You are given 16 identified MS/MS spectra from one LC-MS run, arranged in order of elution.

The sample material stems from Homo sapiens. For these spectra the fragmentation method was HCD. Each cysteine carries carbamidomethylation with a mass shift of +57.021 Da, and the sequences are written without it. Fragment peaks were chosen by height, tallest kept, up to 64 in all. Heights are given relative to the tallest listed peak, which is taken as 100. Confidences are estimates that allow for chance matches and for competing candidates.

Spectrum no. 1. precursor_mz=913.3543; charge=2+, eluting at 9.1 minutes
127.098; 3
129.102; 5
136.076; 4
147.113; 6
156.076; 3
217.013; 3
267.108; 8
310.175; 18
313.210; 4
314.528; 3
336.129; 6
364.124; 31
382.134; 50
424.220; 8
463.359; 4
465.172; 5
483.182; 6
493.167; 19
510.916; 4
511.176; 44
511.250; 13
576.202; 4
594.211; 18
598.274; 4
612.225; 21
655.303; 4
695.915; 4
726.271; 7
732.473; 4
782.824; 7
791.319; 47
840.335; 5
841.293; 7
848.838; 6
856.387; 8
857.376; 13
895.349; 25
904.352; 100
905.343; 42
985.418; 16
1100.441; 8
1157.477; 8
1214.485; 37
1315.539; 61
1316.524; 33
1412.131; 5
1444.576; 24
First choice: EDHETGGDEGGSGSSNYK
Match confidence: 0.99
Bonds covered: 15 of 17; Taxon: Homo sapiens; Observed mass: 1824.694 Da; Residues whose order the peaks leave open: G10-S12
Fragment matches:
prec-H2O++	904.352
y14	1315.539
b3	382.134
y16++	791.319
b4	511.176
y13	1214.485
b3-H2O	364.124
y15	1444.576
b5	612.225
b4-H2O	493.167
b5-H2O	594.211
y2	310.175
y10	985.418
y4	511.250
y9	856.387
internal HE	267.108
y11	1100.441
y12	1157.477
y3	424.220
b8	841.293
b7	726.271
a4	483.182
y17++	848.838
y1	147.113
y1-H2O	129.102
y6	655.303
immonium Y	136.076
y5	598.274

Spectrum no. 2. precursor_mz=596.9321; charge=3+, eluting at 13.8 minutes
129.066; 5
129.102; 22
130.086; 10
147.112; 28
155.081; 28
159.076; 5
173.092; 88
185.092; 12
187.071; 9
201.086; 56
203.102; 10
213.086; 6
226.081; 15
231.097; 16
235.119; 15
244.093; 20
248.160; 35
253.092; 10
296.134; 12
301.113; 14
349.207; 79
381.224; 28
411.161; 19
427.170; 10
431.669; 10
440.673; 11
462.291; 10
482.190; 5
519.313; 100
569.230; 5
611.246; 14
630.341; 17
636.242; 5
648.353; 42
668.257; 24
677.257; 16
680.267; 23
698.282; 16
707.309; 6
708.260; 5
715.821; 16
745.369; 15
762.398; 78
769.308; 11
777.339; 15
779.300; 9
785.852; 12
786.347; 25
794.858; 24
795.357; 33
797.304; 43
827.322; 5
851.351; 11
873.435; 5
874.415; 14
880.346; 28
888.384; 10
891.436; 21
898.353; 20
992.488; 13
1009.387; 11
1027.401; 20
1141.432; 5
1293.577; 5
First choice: AETGHDGETENEGITTK
Match confidence: 0.99
Bonds covered: 14 of 16; Taxon: Homo sapiens; Observed mass: 1787.774 Da; Residues whose order the peaks leave open: A1-E2, T3-G4
Fragment matches:
y5	519.313
a2	173.092
y3	349.207
y7	762.398
b2	201.086
b8	797.304
y6	648.353
y2	248.160
y15++ isotope	795.357
y1	147.112
b9-H2O	880.346
y15-NH3++	786.347
y15++	794.858
b7	668.257
y1-H2O	129.102
y8	891.436
b10	1027.401
internal EN	244.093
b9	898.353
internal TGHD	411.161
y6-H2O	630.341
y13++	715.821
internal ET	231.097
y7-NH3	745.369
internal EN-H2O	226.081
internal NEG	301.113
y8-NH3	874.415
b6	611.246
y9	992.488
internal TGH	296.134
internal TT-H2O	185.092
y15-H2O++	785.852
b10-H2O	1009.387
a8	769.308
b9-H2O++	440.673
internal TT	203.102
y1-NH3	130.086
y4	462.291
internal HD	253.092
b8-H2O	779.300
internal GE	187.071
y13-NH3++	707.309
internal ET-H2O	213.086
b11	1141.432
y8-H2O	873.435
internal TG	159.076
y12	1293.577

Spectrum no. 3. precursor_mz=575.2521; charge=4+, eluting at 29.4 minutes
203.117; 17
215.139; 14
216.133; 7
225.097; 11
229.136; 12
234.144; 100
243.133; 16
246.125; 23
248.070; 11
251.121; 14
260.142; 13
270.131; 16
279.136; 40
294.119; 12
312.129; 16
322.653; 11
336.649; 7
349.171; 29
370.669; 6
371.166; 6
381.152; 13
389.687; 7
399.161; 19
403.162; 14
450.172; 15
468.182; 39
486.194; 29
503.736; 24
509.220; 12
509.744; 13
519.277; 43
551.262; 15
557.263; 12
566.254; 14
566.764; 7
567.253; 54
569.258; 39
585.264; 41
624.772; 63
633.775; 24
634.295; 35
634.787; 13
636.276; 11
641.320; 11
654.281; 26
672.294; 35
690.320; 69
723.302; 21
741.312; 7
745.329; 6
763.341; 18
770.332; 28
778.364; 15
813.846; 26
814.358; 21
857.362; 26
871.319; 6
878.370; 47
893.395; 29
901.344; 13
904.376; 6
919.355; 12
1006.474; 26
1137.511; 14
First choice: SSHSSVSSCLEMKDEDGLDSK
Match confidence: 0.99
Bonds covered: 16 of 20; Taxon: Homo sapiens; Observed mass: 2296.979 Da; Residues whose order the peaks leave open: S1-H3, G17-L18, S20-K21
Fragment matches:
y2	234.144
y12++	690.320
y11-H2O++	624.772
b6-H2O	567.253
y8	878.370
y5	519.277
b6	585.264
y10++	569.258
b5-H2O	468.182
b7	672.294
y6	634.295
y3	349.171
b5	486.194
y13++	770.332
y15++	857.362
y9	1006.474
y14++	813.846
b7-H2O	654.281
y9++	503.736
y11++	633.775
b4	399.161
y7	763.341
b3	312.129
internal LE	243.133
y10	1137.511
internal LE-CO	215.139
internal CLE	403.162
b9-H2O	901.344
y5++	260.142
b4-H2O	381.152
b9	919.355
b3-H2O	294.119
a6	557.263
internal SC	248.070
internal SH	225.097
b7++	336.649
y2-H2O	216.133
b8-H2O	741.312
y7-H2O	745.329
b8-H2O++	371.166

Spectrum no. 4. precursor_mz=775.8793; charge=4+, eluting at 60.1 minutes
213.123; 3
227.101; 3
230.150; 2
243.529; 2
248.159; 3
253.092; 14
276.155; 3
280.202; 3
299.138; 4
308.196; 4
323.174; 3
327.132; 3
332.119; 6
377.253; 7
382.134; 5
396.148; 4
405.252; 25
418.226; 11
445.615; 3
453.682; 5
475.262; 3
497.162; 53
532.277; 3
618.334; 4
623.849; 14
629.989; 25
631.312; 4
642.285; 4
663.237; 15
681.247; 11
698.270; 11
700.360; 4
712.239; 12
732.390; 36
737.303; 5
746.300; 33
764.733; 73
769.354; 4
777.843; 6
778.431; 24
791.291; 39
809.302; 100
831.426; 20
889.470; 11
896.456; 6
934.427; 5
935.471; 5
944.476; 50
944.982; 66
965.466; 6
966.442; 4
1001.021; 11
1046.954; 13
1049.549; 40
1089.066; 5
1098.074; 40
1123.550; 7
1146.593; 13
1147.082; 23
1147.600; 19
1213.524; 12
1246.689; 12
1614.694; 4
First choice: HDEDPSQPPPLPEGTQEPHLLRPDAAEK
Match confidence: 0.90
Bonds covered: 13 of 27; Taxon: Homo sapiens; Observed mass: 3099.488 Da; Residues whose order the peaks leave open: H1-D2, P5-S6, P12-E13, G14-E17, P18-D24, E27-K28
Fragment matches:
b7	809.302
y21+++	764.733
y17++ isotope	944.982
b4	497.162
y17++	944.476
y19++	1049.549
y20++	1098.074
b7-H2O	791.291
y20+++	732.390
y17+++	629.989
internal PPPL	405.252
y15++	831.426
b6-H2O	663.237
y11++	623.849
b2	253.092
y21++	1146.593
y11	1246.689
b6	681.247
y4	418.226
y18++	1001.021
b6-H2O++	332.119
b3	382.134
y17-H2O++	935.471
b8++	453.682
y20-H2O++	1089.066
b7-H2O++	396.148
internal PPL	308.196
y2	276.155
internal PE	227.101

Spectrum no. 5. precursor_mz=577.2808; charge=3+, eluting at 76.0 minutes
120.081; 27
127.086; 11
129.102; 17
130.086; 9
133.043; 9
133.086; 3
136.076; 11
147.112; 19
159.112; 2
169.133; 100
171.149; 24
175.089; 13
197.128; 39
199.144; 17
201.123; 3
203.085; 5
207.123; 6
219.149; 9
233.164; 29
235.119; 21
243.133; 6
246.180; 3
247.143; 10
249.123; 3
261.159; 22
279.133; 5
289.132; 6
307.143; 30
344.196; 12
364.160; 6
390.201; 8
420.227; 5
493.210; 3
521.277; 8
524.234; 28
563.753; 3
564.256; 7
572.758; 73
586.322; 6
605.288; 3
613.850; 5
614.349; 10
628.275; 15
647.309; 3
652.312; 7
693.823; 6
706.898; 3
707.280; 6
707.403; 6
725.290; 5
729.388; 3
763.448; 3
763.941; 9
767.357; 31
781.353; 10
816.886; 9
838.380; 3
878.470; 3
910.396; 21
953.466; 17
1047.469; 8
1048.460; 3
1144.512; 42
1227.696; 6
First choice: PVFLEPHEEMTLCK
Match confidence: 0.99
Bonds covered: 12 of 13; Taxon: Homo sapiens; Observed mass: 1728.821 Da; Residues whose order the peaks leave open: L4-E5
Fragment matches:
a2	169.133
y9++	572.758
y9	1144.512
b2	197.128
y12++	767.357
y2	307.143
internal FL-CO	233.164
y8++	524.234
immonium F	120.081
internal FL	261.159
y7	910.396
internal PH	235.119
y1	147.112
y1-H2O	129.102
y10-H2O++	628.275
b3	344.196
y6	781.353
internal VF	247.143
y1-NH3	130.086
immonium C(cam)	133.043
internal VF-CO	219.149
y13++	816.886
y8	1047.469
internal FLE	390.201
y4	521.277
y5	652.312
internal LE	243.133
internal PH-CO	207.123
y11++	693.823
b5	586.322
internal EPH	364.160
y2-H2O	289.132
y3	420.227
internal PHEEMT	725.290
y9-H2O++	563.753
b10++	605.288

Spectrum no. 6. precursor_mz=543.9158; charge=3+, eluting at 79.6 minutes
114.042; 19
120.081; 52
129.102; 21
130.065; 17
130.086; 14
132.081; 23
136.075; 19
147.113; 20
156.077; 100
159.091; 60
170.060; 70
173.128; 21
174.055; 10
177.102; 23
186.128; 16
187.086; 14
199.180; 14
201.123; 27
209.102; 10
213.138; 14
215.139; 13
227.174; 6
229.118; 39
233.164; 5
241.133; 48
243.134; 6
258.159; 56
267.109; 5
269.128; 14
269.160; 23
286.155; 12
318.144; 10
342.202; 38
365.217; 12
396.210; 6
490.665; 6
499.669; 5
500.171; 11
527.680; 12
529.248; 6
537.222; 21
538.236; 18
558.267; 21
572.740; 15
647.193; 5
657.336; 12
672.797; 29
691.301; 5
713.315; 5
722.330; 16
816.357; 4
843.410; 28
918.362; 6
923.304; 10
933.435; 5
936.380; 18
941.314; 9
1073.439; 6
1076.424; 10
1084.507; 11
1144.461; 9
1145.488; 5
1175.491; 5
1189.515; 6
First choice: WVTVAHEDYMELH
Match confidence: 0.99
Bonds covered: 8 of 12; Taxon: Homo sapiens; Observed mass: 1628.726 Da; Residues whose order the peaks leave open: T3-V4, E7-Y9, M10-E11
Fragment matches:
y1	156.077
immonium W	159.091
a2	258.159
y11++	672.797
y2	269.160
y8++	537.222
immonium Y	136.075
prec-NH3+++	538.236
y7	936.380
y12++	722.330
y9++	572.740
b2	286.155
y9	1144.461
y4	529.248
y8	1073.439
y7-H2O	918.362
y12-H2O++	713.315

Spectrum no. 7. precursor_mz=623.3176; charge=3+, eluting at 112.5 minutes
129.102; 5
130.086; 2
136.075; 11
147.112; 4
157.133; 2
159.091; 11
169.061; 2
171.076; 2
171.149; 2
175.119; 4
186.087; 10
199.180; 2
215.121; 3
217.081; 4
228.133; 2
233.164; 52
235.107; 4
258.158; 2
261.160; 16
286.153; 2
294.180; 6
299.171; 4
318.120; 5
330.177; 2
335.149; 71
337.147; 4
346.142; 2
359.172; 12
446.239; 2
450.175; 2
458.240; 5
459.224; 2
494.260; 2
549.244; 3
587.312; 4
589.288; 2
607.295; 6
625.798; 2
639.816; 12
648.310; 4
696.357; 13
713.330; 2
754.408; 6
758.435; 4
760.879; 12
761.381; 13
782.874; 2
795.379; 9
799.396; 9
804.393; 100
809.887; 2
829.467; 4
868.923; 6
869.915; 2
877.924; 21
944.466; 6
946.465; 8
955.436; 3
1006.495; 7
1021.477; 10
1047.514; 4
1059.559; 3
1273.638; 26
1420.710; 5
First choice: LFSELTRPEFVVDCR
Match confidence: 0.99
Bonds covered: 13 of 14; Taxon: Homo sapiens; Observed mass: 1866.931 Da; Residues whose order the peaks leave open: P8-E9
Fragment matches:
y13++	804.393
y2	335.149
a2	233.164
y14++	877.924
b2	261.160
y11++	696.357
y12++ isotope	761.381
y12++	760.879
y10++	639.816
y8	1021.477
y6	795.379
y14-H2O++	868.923
y2-NH3	318.120
y3-NH3++	217.081
y1	175.119
internal FS	235.107
y5	648.310
y4	549.244
y9++	589.288
y3	450.175
b4-H2O	459.224
b3-H2O	330.177

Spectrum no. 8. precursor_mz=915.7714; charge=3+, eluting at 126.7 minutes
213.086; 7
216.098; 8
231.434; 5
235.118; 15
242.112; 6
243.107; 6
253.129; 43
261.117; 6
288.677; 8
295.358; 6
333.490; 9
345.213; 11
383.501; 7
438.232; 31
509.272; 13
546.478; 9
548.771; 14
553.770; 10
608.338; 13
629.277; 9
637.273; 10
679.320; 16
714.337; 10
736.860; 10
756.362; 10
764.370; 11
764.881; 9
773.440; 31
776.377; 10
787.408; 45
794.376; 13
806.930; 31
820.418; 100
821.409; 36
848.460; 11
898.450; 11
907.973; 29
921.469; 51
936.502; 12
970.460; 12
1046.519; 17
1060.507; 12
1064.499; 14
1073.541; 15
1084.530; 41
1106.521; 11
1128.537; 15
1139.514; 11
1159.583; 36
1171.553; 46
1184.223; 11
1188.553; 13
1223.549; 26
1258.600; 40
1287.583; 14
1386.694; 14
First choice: TNQEQLSHSVYSLSSYTPDVAFGSK
Match confidence: 0.90
Bonds covered: 11 of 24; Taxon: Homo sapiens; Observed mass: 2744.292 Da; Residues whose order the peaks leave open: T1-N2, Q3-L6, S7-Y11, S12-L13, P18-D19, F22-K25
Fragment matches:
y8	820.418
y9	921.469
y11	1171.553
y10	1084.530
y12	1258.600
y4	438.232
y21-NH3++	1128.537
y20-NH3++	1064.499
b11	1287.583
y5	509.272
y6	608.338
b10-H2O	1106.521
b10-H2O++	553.770
b6	714.337
b2	216.098

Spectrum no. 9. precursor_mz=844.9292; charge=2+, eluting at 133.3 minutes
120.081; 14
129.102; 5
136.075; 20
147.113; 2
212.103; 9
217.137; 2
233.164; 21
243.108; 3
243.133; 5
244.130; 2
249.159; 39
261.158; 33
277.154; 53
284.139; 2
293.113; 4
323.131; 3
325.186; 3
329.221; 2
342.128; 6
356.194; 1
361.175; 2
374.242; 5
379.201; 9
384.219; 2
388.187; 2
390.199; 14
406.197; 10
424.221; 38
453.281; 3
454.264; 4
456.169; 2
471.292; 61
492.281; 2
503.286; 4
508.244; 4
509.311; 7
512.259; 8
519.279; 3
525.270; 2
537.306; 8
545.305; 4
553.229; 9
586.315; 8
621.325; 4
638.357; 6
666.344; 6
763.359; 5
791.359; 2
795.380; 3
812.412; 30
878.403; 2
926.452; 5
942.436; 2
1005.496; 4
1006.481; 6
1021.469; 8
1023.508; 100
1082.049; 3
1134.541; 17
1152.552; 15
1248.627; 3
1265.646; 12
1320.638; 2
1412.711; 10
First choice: YLFLEPNPEDPLNK
Match confidence: 0.99
Bonds covered: 11 of 13; Taxon: Homo sapiens; Observed mass: 1687.844 Da; Residues whose order the peaks leave open: Y1-L2, P8-E9
Fragment matches:
y9	1023.508
y4	471.292
b2	277.154
a2	249.159
b3	424.221
y2	261.158
y7	812.412
immonium Y	136.075
y10-H2O	1134.541
y10	1152.552
internal FLE	390.199
immonium F	120.081
y11	1265.646
y12	1412.711
internal PN	212.103
internal PNPED	553.229
y5	586.315
b4	537.306
y9++	512.259
a4	509.311
y9-NH3	1006.481
internal PED	342.128
a5	638.357
b5	666.344
internal LE	243.133
y1-H2O	129.102
y3	374.242
y8	926.452
internal LFLE	503.286
y4-NH3	454.264
y9-H2O	1005.496
y7-NH3	795.380
y4-H2O	453.281
internal PLN	325.186
y11-NH3	1248.627
y1	147.113
internal NPED	456.169
y2-NH3	244.130

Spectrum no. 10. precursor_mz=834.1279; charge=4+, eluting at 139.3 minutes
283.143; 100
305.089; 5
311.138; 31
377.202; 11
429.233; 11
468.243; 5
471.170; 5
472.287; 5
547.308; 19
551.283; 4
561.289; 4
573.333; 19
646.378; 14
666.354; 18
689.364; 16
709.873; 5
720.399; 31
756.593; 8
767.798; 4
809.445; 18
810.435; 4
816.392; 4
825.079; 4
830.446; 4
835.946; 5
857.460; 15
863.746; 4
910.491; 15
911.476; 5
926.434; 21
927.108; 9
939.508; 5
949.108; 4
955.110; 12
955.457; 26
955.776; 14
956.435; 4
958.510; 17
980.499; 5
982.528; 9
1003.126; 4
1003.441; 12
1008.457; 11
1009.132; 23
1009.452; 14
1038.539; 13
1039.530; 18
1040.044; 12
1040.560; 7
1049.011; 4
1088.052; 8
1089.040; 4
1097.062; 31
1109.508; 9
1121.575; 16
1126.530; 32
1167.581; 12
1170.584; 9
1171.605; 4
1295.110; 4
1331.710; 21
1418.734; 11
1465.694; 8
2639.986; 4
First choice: YFCSGMDNDFHHYGLASPIYTHFTSPIR
Match confidence: 0.90
Bonds covered: 13 of 27; Taxon: Homo sapiens; Observed mass: 3332.482 Da; Residues whose order the peaks leave open: Y1-F2, S4-D7, N8-H11, H12-Y13, G14-A16, P18-I19, S25-R28
Fragment matches:
a2	283.143
y6	720.399
b2	311.138
y11	1331.710
y5	573.333
y11++	666.354
y8	958.510
y9	1121.575
y7	857.460
y25+++	955.110
y18-H2O++	1040.044
y7++	429.233
y12	1418.734
y26+++	1008.457
y26++++	756.593
y4	472.287
y17++	980.499
internal CSG	305.089
y12++	709.873
b3	471.170
y9++	561.289
y15++	830.446
y21+++	825.079
Looks chimeric with: YFDNSFRPVPLEQTYVGITEK, charge 3, m/z 835.09; its peaks: y3 377.202, y5 547.308, y6 646.378, y8 910.491, y9 1038.539, b9 1126.530, y10 1167.581

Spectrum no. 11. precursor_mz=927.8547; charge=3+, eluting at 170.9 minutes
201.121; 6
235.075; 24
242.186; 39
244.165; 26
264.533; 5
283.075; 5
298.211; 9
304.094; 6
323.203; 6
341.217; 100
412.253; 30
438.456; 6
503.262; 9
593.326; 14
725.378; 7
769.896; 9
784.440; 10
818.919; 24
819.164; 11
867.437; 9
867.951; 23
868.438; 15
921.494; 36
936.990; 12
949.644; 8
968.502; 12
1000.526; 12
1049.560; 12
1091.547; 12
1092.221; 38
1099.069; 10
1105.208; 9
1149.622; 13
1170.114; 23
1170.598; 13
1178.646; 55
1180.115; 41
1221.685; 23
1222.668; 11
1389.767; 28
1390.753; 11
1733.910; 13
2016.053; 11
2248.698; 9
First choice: LALKPGLIGNANMVGLANLHAMGIAPPK
Match confidence: 0.90
Bonds covered: 8 of 27; Taxon: Homo sapiens; Observed mass: 2780.542 Da; Residues whose order the peaks leave open: L1-L3, K4-A11, N12-V14, G15-L19, A21-I24, P27-K28
Fragment matches:
y3	341.217
internal LK	242.186
y9	921.494
y4	412.253
y14	1389.767
y2	244.165
y24-NH3++	1170.114
y17	1733.910
y8	784.440
b3	298.211

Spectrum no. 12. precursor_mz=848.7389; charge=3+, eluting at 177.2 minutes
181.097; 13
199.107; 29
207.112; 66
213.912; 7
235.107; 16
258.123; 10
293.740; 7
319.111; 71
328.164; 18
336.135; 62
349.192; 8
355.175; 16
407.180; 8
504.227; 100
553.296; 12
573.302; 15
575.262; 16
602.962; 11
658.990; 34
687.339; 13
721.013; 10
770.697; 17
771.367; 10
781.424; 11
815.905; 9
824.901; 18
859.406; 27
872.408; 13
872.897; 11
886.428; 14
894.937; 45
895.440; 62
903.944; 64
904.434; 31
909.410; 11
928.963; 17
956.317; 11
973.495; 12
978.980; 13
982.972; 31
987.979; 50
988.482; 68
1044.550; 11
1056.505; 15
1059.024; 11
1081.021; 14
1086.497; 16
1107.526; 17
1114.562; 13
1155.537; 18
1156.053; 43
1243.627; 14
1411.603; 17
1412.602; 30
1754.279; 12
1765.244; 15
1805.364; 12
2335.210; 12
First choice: FSPTFINNVISHTGTEHSAPAWM
Match confidence: 0.90
Bonds covered: 8 of 22; Taxon: Homo sapiens; Observed mass: 2543.195 Da; Residues whose order the peaks leave open: F1-S2, P3-T4, I6-I10, S11-S18, W22-M23
Fragment matches:
y4	504.227
a2	207.112
y2	336.135
b8-NH3	904.434
y18++	982.972
y21++	1155.537
internal NNV	328.164
y13	1411.603
internal PAW	355.175
b2	235.107
y5	575.262
internal PTFIN	573.302
y19++	1056.505
y3	407.180

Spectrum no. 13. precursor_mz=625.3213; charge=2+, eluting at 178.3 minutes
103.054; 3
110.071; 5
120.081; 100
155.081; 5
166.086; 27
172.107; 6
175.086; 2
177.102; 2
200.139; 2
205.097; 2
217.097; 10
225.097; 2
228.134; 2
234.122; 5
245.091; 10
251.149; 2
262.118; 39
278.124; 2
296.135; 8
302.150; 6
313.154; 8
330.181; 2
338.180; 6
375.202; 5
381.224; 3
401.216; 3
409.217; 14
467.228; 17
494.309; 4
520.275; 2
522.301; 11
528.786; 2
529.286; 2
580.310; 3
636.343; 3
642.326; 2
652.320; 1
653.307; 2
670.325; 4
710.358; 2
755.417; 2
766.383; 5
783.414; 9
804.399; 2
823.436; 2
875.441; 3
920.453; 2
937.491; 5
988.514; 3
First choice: FNLASHLPGFF
Match confidence: 0.99
Bonds covered: 7 of 10; Taxon: Homo sapiens; Observed mass: 1248.628 Da; Residues whose order the peaks leave open: F1-N2, S5-H6, P8-G9
Fragment matches:
immonium F	120.081
b2	262.118
y1	166.086
y4	467.228
internal LASH	409.217
b2-NH3	245.091
b7	783.414
internal ASH	296.135
y2	313.154
internal SHL	338.180
internal PGF	302.150
b9	937.491
internal PG	155.081
b3	375.202
a2	234.122
immonium H	110.071
b7-NH3	766.383
b6	670.325
y5	580.310
y8	875.441
y9	988.514
internal HL	251.149
internal SH	225.097
y7	804.399
internal GF-CO	177.102
internal NL-CO	200.139
a7	755.417
internal NL	228.134
b9-NH3	920.453
b6-NH3	653.307
internal ASH-H2O	278.124
internal GF	205.097
b6-H2O	652.320

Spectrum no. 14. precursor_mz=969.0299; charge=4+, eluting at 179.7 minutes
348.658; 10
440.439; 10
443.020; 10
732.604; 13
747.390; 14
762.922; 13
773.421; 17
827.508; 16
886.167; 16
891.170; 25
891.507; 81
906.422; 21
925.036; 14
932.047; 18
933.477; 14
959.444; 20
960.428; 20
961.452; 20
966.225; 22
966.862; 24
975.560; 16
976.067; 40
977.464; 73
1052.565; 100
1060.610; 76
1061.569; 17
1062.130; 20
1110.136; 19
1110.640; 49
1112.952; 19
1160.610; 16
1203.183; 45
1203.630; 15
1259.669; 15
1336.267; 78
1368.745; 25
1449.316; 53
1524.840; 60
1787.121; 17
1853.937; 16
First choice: QHGQPLNMAPQPGLGQVGISPLKPGTVSQQALQNLLR
Match confidence: 0.90
Bonds covered: 9 of 36; Taxon: Homo sapiens; Observed mass: 3872.090 Da; Residues whose order the peaks leave open: Q1-M8, P10-Q11, P12-Q16, G18-I19, P21-K23, P24-Q30, A31-R37
Fragment matches:
y26++	1336.267
y20++	1060.610
b9	977.464
y14	1524.840
y21++ isotope	1110.640
y26+++	891.170
y28+++	966.225
b8	906.422
b9-NH3	960.428
b9-H2O	959.444
y21++	1110.136
y17++	932.047
y18++	975.560
y7	827.508
y14++	762.922

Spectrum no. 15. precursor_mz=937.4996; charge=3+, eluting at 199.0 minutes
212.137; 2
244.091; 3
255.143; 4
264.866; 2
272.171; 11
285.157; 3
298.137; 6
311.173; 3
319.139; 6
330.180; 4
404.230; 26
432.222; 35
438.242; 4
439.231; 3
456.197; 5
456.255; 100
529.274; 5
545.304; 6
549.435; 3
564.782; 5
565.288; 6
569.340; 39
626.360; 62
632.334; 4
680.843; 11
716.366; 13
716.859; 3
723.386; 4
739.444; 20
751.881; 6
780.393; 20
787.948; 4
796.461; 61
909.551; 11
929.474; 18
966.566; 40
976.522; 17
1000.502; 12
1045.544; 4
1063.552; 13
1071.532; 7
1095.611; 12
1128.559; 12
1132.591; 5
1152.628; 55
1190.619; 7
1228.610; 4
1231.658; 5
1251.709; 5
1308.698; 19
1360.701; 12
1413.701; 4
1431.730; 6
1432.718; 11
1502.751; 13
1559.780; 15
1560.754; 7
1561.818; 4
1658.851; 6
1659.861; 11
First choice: GLGGFPPPPGVSPAEAAGVGEGLGLGLPSPR
Match confidence: 0.99
Bonds covered: 21 of 30; Taxon: Homo sapiens; Observed mass: 2809.477 Da; Residues whose order the peaks leave open: G1-G4, P9-V11, P13-A14, P28-S29, P30-R31
Fragment matches:
y4	456.255
y6	626.360
y8	796.461
y12	1152.628
y10	966.566
y5	569.340
b5	432.222
a5	404.230
y7	739.444
b11	976.522
b18	1559.780
b12	1063.552
b17	1502.751
b15	1360.701
y11	1095.611
b19 isotope	1659.861
y2	272.171
y9	909.551
internal PAE	298.137
internal PPPPGV	545.304
b19	1658.851
b16	1431.730
b14	1231.658
y25-H2O++	1132.591
b6	529.274
y13	1251.709
y2-NH3	255.143
b16-H2O	1413.701
b8	723.386
y17-H2O	1561.818
b12-H2O	1045.544
y4-H2O	438.242
internal GEG	244.091
y4-NH3	439.231
b4	285.157

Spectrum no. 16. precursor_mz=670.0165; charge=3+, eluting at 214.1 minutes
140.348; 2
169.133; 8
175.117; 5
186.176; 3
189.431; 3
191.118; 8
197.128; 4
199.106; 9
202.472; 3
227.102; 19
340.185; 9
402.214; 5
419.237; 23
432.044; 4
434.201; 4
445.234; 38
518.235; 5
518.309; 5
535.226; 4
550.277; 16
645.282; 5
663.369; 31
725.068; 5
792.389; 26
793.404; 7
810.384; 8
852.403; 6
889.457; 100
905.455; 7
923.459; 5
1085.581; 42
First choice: AFGSATQFLPVPELMPFR
Match confidence: 0.90
Bonds covered: 8 of 17; Taxon: Homo sapiens; Observed mass: 2007.028 Da; Residues whose order the peaks leave open: A1-A5, T6-F8, P10-V11, P12-E13, P16-F17
Fragment matches:
y7	889.457
y9	1085.581
y7++	445.234
y5	663.369
y3	419.237
internal PE	227.102
y4	550.277
internal PEL	340.185
internal PE-CO	199.106
a2	191.118
internal PV-CO	169.133
b8	810.384
b9-H2O	905.455
b9	923.459
y1	175.117
y3-NH3	402.214
b5	434.201
internal PV	197.128